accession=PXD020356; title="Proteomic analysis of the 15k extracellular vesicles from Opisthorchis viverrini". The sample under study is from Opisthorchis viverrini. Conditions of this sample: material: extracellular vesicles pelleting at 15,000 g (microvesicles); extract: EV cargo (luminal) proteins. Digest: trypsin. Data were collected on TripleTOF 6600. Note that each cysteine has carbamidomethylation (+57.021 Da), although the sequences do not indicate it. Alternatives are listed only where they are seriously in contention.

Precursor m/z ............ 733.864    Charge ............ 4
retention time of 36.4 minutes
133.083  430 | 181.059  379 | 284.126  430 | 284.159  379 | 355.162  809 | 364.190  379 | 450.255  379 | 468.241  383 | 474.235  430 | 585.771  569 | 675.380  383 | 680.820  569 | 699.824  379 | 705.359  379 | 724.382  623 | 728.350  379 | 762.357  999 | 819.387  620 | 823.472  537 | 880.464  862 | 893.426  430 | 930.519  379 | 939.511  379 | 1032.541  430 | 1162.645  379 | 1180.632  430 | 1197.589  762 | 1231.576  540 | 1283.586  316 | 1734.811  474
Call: DPAAIPWGSHQAEYIVESTGVFTTIDK, 90%
Modified residues: none
Calculated monoisotopic mass: 2931.4291 Da
Matched intensity: 44%
Backbone bonds with an ion: 10 of 26
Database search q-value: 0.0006
Organism: Opisthorchis viverrini
Fragment assignments: 284.126 [b3] | 355.162 [b4] | 468.241 [b5] | 680.820 [b13^2] | 724.382 [y6] | 762.357 [b14^2] | 823.472 [y7] | 880.464 [y8] | 1197.589 [y11] | 1231.576 [b12]